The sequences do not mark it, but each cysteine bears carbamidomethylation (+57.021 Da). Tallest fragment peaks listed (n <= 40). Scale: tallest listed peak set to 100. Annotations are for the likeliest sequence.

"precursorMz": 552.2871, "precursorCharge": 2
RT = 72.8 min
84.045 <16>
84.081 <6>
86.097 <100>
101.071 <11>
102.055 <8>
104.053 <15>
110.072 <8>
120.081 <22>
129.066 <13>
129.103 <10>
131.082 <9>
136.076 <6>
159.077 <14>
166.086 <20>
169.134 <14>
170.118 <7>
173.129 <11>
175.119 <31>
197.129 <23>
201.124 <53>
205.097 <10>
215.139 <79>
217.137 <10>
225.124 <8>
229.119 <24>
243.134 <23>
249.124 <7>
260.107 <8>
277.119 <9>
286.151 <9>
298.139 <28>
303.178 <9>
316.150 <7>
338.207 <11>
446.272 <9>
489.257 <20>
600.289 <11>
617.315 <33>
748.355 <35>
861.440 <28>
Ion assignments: 175.119 is y1 +R | 303.178 is y2 +Q | 489.257 is y3 +W | 617.315 is y4 +Q | 748.355 is y5 +M | 861.440 is y6 +L | 243.134 is b2 +EI | 286.151 is y2-NH3 | 600.289 is y4-NH3 | 225.124 is b2-H2O | 338.207 is b3-H2O | 102.055 is a1 | 215.139 is a2 | 260.107 is int MQ | 84.045 is immonium E-H2O | 86.097 is immonium L/I | 101.071 is immonium Q | 104.053 is immonium M
Peptide: EILMQWQR
How sure: 0.99
Molecular formula: C49H78N14O13S
Share of listed intensity explained: 59%
Measured neutral mass: 1102.560 Da

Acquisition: Organism of origin: Staphylococcus aureus. Recorded for this sample: strain: SA191REV (sequence type 239); material: cells; medium: LB. The proteins had been digested by trypsin. Instrument for these spectra: Q Exactive HF.